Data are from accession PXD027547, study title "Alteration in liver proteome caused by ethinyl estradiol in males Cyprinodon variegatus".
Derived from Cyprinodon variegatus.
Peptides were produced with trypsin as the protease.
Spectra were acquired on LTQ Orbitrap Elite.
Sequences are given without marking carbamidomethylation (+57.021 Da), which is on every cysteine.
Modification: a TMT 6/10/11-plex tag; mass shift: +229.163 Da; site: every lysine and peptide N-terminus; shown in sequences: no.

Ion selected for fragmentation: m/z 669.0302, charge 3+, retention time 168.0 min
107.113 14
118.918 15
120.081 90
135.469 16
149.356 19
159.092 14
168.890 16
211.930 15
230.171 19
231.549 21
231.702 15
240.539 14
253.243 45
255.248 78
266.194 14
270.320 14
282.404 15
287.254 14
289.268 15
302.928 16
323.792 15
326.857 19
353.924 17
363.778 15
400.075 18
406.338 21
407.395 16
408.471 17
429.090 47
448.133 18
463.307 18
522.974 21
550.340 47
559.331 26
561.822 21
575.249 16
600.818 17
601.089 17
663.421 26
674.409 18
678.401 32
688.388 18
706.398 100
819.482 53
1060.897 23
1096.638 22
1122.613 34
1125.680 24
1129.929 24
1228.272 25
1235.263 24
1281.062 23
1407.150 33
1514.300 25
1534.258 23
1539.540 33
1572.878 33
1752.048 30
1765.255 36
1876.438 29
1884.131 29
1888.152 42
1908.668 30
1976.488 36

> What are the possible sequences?
LESFLFSCELSSK (confidence 99%)

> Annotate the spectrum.
* 120.081 = Imm-F
* 230.171 = intact tag
* 463.307 = y2
* 550.340 = y3
* 559.331 = b3
* 663.421 = y4
* 678.401 = a4
* 688.388 = b4-H2O
* 706.398 = b4
* 819.482 = b5